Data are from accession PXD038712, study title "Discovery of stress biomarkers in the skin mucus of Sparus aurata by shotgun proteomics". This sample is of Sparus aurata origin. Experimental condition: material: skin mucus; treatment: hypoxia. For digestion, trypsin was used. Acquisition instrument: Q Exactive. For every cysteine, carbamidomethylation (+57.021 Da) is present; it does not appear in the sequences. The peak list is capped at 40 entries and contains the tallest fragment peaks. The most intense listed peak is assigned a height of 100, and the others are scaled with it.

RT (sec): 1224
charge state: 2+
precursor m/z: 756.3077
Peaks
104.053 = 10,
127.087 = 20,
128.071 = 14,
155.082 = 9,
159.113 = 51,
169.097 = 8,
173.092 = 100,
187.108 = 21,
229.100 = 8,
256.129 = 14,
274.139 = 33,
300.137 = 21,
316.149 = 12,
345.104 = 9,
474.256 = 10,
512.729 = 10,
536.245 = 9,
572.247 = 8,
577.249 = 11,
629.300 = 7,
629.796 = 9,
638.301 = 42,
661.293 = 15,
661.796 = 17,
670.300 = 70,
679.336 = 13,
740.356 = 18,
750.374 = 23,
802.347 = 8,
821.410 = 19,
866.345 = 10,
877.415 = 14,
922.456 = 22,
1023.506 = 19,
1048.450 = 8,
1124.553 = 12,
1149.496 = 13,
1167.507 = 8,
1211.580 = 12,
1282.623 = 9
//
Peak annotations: 866.345 y7 | 173.092 b2 +TA | 155.082 b2-H2O
Leading candidate: TAASWEEETDGCR
Assignment confidence: 60%
Also possible: none of these (prob. 40%)